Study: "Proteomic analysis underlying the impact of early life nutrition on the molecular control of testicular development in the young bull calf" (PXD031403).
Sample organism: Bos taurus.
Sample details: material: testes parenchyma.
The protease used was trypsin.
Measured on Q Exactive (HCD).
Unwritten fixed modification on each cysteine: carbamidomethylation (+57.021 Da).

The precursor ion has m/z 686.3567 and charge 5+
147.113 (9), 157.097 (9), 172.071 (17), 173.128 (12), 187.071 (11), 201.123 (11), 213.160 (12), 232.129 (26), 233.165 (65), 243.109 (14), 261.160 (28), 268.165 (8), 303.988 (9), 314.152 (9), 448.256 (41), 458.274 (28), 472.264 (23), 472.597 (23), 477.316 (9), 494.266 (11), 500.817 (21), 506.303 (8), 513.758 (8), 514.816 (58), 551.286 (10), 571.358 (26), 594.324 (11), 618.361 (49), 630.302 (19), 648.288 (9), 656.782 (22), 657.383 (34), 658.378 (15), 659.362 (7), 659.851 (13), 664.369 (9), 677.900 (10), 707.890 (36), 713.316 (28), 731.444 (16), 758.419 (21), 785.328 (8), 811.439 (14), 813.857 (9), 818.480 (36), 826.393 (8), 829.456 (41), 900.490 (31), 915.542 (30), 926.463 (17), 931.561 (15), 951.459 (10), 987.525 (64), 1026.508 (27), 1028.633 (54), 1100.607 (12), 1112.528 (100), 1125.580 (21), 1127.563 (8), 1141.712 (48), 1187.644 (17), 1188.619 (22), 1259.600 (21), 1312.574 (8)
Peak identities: 147.113 [y1+], 659.362 [y12++], 707.890 [y13++], 472.264 [y13+++], 630.302 [b5-H2O+], 472.597 [y13+++ iso1]
First choice: AYYHLLEQVAPKGDEEGIPAVVIDMSGLREK (60%); none of these (40%)
Measured neutral mass: 3426.747 Da
Another precursor seems to contribute: NGANEGFHEAVGEIMSLSAATPHYLK, charge 4, m/z 686.58; its peaks: 172.071 [b2+], 243.109 [b3+], 758.419 [y6+], 829.456 [y7+], 900.490 [y8+], 987.525 [y9+], 1100.607 [y10+], 1187.644 [y11+]